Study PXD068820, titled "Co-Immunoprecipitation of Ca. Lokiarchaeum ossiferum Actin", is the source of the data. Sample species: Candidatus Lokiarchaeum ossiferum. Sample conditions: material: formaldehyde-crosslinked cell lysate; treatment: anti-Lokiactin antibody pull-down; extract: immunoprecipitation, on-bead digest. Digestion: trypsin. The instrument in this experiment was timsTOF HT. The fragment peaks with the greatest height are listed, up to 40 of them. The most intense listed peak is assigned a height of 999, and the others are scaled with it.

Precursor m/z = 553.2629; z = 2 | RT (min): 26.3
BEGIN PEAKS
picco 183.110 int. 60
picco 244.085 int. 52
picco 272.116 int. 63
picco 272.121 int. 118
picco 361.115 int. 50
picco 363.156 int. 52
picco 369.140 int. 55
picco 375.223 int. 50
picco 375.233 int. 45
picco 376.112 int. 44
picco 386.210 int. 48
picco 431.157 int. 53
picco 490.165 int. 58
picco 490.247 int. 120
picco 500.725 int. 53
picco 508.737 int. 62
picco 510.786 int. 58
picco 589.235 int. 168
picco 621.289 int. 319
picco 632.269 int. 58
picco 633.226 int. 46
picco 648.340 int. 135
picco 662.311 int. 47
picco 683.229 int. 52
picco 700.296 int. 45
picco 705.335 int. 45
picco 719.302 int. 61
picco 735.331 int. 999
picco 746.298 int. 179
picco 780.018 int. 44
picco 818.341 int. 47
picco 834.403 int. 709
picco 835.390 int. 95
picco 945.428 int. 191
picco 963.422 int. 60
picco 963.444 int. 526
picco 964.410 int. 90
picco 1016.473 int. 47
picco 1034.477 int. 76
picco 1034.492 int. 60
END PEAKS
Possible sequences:
- AAEVNMDEVK [99%]
Mods: none | Elemental formula: C45H76N12O18S | Calculated monoisotopic mass: 1104.5121 Da | Precursor mass error: -0.8 ppm | Matched intensity: 64% | Bond coverage: 7 of 9 | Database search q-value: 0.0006 | From protein: Glutamate dehydrogenase (NEF87_004432, A0ABY6HZ48) | Neutral mass: 1104.511 Da | Peptide ends: one end was not made by the enzyme | Order not fixed by the main ion series: E8-K10
What each peak is: 272.121 [b3], 361.115 [int NMD], 375.223 [y3], 490.247 [y4], 508.737 [y9-H2O^2], 621.289 [y5], 735.331 [y6], 834.403 [y7], 945.428 [y8-H2O], 963.444 [y8], 1016.473 [y9-H2O], 1034.477 [y9]